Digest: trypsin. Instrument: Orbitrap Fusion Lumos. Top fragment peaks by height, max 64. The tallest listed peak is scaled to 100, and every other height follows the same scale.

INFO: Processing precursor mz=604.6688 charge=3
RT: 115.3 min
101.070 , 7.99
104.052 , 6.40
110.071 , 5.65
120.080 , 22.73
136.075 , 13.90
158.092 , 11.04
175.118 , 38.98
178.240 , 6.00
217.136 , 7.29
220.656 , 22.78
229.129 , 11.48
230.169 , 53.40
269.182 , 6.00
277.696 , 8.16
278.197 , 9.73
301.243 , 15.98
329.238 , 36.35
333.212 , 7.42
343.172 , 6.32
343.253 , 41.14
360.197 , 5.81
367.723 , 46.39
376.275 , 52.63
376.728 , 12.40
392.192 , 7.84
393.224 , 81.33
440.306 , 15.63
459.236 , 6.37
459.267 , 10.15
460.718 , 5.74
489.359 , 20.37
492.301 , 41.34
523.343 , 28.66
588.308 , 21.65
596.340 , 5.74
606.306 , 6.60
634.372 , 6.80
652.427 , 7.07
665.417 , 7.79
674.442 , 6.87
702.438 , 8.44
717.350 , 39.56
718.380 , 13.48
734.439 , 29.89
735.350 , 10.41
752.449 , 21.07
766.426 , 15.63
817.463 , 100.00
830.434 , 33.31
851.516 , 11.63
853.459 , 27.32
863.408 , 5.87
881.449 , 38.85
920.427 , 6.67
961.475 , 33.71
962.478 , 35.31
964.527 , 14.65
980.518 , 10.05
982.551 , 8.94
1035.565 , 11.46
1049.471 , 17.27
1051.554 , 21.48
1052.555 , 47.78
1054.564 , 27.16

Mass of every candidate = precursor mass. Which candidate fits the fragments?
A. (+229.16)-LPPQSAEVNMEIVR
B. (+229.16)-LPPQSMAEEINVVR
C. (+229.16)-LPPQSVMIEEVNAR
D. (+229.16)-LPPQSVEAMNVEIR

Chosen: C ((+229.16)-LPPQSVMIEEVNAR).

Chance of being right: 99%
Explained peaks: [(101.070, "immonium Q"), (104.052, "immonium M"), (158.092, "y1-NH3"), (175.118, "y1"), (229.129, "y2-NH3"), (230.169, "tag ion"), (343.172, "y3-NH3"), (343.253, "b1"), (360.197, "y3"), (440.306, "b2"), (459.267, "y4"), (588.308, "y5"), (665.417, "b4"), (717.350, "y6"), (734.439, "b5-H2O"), (752.449, "b5"), (830.434, "y7"), (851.516, "b6"), (961.475, "y8"), (962.478, "y8 M+1"), (982.551, "b7")]